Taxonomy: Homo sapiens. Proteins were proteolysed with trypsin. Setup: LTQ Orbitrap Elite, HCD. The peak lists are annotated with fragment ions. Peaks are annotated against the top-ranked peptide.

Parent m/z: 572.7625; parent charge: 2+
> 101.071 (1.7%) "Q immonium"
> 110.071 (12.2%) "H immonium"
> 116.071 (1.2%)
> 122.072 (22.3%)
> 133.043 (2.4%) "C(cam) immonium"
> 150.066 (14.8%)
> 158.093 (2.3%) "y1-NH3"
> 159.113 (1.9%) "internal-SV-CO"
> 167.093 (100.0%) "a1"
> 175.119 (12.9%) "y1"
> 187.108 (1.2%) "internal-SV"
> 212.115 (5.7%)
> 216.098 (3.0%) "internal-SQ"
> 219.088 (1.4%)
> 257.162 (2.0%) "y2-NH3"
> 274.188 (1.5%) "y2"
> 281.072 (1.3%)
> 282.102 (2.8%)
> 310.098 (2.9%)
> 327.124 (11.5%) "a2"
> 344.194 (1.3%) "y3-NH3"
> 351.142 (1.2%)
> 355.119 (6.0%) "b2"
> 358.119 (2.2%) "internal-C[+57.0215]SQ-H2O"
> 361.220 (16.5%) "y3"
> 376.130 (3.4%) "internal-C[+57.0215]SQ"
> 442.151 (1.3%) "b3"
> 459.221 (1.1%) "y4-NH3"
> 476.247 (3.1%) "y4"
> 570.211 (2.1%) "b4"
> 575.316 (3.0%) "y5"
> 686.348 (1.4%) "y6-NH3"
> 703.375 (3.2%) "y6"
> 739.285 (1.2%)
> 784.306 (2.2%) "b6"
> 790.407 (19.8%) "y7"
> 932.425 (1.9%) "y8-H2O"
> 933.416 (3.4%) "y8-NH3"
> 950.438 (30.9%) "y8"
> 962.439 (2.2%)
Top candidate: [+57.0215]-HC[+57.0215]SQVDSVR (confidence 70%); H[+57.0215]C[+57.0215]SQVDSVR (confidence 15%)
From protein: Src substrate cortactin (CTTN, Q14247) | Location: 111-119 | Organism: Homo sapiens